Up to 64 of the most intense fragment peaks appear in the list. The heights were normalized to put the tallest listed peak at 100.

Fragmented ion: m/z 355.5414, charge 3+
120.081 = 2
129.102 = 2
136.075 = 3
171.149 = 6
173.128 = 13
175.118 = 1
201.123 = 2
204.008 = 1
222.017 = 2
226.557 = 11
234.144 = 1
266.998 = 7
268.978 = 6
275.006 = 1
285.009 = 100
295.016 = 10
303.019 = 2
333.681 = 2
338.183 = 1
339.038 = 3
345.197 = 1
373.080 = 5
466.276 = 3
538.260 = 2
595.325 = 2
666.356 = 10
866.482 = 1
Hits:
1. VVSIAEYRK | 90%
Mods: none
Formula: C48H81N13O14
Precursor mass error: -0.2 ppm
Cleavages seen: 2 of 8
Precursor neutral mass: 1063.602 Da
Order not shown by the fragments: V1-I4, A5-E6, Y7-K9
Fragment ions: 129.10 y1-H2O, 136.08 imm(Y), 171.15 a2, 333.68 y5^2+, 466.28 y3, 666.36 y5

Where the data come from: Sample species: Fomitopsis pinicola. Digestion: trypsin. Acquired on Orbitrap Exploris 480.